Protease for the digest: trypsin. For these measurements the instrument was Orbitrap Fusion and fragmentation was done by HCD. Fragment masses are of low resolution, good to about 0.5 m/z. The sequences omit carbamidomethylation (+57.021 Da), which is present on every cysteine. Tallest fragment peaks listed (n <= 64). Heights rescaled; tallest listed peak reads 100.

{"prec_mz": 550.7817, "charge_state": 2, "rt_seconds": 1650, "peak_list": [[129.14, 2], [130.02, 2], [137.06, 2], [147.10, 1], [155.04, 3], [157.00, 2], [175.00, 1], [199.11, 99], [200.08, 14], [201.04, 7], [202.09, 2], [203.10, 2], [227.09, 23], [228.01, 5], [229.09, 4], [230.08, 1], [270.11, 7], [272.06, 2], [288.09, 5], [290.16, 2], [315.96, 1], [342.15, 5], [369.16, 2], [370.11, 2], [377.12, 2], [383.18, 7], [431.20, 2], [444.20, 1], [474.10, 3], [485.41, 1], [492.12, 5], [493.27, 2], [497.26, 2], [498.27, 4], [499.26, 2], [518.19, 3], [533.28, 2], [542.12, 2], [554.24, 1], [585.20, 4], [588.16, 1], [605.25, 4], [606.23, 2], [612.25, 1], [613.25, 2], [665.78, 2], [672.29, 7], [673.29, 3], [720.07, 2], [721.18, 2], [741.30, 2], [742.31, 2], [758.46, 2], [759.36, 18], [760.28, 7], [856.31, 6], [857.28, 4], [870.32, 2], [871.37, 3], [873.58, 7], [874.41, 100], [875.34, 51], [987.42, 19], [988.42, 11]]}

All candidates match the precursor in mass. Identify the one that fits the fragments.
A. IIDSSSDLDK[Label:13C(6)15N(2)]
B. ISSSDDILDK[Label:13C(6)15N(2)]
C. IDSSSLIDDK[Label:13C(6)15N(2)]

A - IIDSSSDLDK[Label:13C(6)15N(2)]. Per candidate, the matched b and y ions number 11 for A, 7 for B and 6 for C.

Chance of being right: 99%
Peak assignments:
- 137.06: y1-H2O
- 155.04: y1
- 199.11: a2
- 227.09: b2
- 270.11: y2
- 342.15: b3
- 383.18: y3
- 672.29: y6
- 673.29: y6 isotope
- 741.30: y7-H2O
- 759.36: y7
- 760.28: y7 isotope
- 856.31: y8-H2O
- 874.41: y8
- 875.34: y8 isotope
- 987.42: y9
- 988.42: y9 isotope